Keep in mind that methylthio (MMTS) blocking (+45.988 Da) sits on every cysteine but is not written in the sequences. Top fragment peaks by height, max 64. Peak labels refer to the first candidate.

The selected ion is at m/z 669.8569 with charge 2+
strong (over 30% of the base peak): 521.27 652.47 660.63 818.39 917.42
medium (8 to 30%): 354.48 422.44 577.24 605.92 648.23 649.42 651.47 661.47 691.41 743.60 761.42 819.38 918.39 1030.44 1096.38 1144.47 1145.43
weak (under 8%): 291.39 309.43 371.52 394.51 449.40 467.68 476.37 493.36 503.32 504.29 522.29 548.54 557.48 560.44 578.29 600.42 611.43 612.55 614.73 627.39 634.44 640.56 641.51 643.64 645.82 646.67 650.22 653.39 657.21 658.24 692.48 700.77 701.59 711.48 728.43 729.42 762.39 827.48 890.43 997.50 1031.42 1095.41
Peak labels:
mz,ion
577.24,y6
648.23,y7 +A
761.42,y8 +I
818.39,y9 +G
917.42,y10 +V
1144.47,y12 +NL
521.27,b5
578.29,b6 +G
691.41,b7 +I
762.39,b8 +A
890.43,b9 +Q
503.32,b5-18
504.29,b5-17
1030.44,y11 or b11-18
660.63,prec-18^2
522.29,b5 iso1
649.42,y7 iso1
692.48,b7 iso1
819.38,y9 iso1
918.39,y10 iso1
1145.43,y12 iso1
ID: GHNLVGIAQTGSGK (prob. 99%)
Chemical formula: C56H95N19O19 | Theoretical neutral mass: 1337.7052 Da | Matched intensity: 50% | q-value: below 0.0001 | Precursor neutral mass: 1337.699 Da | Order not fixed by the main ion series: G1-H2, N3-L4, T10-K14

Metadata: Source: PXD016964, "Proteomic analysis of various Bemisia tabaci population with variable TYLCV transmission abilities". Sampled organism(s): Bemisia tabaci. Sample details: material: whole adult insects; medium: cotton seedlings. The peptides come from proteins digested with trypsin. The mass spectrometer was LTQ Orbitrap Velos. Fragment m/z values are accurate only to about 0.5.